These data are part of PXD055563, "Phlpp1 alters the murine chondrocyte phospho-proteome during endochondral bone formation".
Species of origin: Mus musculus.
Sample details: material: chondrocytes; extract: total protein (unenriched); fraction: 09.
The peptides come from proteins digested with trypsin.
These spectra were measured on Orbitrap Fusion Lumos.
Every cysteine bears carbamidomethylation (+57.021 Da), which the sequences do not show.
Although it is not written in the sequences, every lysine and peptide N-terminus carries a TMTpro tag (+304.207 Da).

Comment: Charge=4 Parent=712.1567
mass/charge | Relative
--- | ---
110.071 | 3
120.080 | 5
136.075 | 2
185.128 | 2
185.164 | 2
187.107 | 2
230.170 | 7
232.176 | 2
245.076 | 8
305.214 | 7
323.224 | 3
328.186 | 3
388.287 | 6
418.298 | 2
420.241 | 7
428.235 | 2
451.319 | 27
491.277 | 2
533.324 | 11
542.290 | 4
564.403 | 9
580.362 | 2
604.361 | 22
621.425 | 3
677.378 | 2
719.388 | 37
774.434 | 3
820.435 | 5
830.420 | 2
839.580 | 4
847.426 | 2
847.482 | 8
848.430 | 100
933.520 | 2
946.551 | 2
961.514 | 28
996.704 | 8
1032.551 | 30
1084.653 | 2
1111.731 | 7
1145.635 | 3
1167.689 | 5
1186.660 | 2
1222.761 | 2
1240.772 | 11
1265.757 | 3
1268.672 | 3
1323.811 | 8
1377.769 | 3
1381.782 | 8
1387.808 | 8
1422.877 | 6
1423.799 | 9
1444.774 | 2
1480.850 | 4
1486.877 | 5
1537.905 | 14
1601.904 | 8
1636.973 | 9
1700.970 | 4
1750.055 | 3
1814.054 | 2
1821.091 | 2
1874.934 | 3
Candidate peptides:
1. DLADELALVDVM[Oxidation]EDKLK (very strong)
PTMs: oxidation on M12
Theoretical neutral mass: 2844.5976 Da
Error: +0.0 ppm
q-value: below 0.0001
Protein match: L-lactate dehydrogenase A chain (Ldha, P06151)
Organism: Mus musculus
Neutral mass: 2844.598 Da
Explained peaks: 185.128 internal LA; 245.076 internal DE; 305.214 tag ion; 328.186 internal LVD; 420.241 b_1; 451.319 y_1; 533.324 b_2; 564.403 y_2; 604.361 b_3; 677.378 internal EDK; 719.388 b_4; 820.435 a_5; 830.420 b_5-18; 848.430 b_5; 933.520 a_6; 961.514 b_6; 996.704 y_3; 1032.551 b_7; 1111.731 y_4; 1145.635 b_8; 1222.761 y_5-18; 1240.772 y_5; 1323.811 y_6-64; 1387.808 y_6; 1422.877 y_7-64; 1486.877 y_7; 1537.905 y_8-64; 1601.904 y_8; 1636.973 y_9-64; 1700.970 y_9; 1750.055 y_10-64; 1814.054 y_10; 1821.091 y_11-64